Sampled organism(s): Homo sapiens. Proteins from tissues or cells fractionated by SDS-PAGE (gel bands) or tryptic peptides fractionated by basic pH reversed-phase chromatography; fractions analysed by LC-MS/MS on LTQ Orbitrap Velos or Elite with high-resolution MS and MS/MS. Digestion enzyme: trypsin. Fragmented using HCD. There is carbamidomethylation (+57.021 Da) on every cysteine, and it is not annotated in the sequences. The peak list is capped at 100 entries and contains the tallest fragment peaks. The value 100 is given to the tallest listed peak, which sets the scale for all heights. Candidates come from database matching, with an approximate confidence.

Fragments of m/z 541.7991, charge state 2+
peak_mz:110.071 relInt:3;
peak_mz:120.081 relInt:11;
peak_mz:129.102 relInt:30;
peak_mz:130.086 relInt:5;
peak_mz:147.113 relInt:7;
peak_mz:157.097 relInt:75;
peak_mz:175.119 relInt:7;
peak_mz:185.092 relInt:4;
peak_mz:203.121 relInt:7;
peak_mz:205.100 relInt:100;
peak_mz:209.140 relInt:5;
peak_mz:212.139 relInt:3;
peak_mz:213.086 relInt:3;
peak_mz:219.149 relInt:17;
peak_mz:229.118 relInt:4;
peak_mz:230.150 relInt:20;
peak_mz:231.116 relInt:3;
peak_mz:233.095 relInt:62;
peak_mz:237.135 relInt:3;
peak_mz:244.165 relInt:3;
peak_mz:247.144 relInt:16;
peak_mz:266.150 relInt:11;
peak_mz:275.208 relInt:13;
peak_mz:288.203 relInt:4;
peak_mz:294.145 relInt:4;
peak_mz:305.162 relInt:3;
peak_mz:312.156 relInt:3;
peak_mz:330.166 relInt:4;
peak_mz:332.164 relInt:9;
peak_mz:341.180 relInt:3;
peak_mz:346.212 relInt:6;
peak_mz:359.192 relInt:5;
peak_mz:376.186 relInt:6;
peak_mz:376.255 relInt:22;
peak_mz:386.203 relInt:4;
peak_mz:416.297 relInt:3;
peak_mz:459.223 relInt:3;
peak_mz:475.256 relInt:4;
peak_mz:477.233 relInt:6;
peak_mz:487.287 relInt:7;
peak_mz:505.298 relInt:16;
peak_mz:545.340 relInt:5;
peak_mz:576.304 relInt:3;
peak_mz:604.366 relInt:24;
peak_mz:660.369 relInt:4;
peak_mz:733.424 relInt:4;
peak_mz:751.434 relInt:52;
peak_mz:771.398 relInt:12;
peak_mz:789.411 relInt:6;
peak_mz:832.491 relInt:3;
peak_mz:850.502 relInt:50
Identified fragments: 205.10 is a2, 233.10 is b2, 751.43 is y6, 850.50 is y7, 129.10 is y1-H2O, 604.37 is y5, 376.26 is y3, 230.15 is internal TK, 219.15 is internal VF-CO, 247.14 is internal VF, 505.30 is y4, 275.21 is y2, 120.08 is immonium F, 332.16 is b3, 147.11 is y1, 203.12 is internal MV-CO, 487.29 is y4-H2O, 376.19 is internal FVE, 477.23 is internal FVET, 346.21 is internal VFV, 130.09 is y1-NH3, 359.19 is internal ETK, 229.12 is internal VE, 330.17 is internal VET, 733.42 is y6-H2O, 475.26 is internal VFVE, 341.18 is internal ETK-H2O, 312.16 is internal VET-H2O, 231.12 is internal MV, 832.49 is y7-H2O, 212.14 is internal TK-H2O
Candidate: TMVFVETKK
Posterior probability: 0.99
Other possibilities: none in contention
Formula: C49H83N11O14S
Theoretical neutral mass: 1081.5842 Da
Share of listed intensity explained: 76%
Cleavages seen: 7 of 8
From protein: Probable ATP-dependent RNA helicase DDX4 (DDX4, Q9NQI0)
Position in protein: 543-551
Observed mass: 1081.584 Da
Stretches of unproven order: T1-M2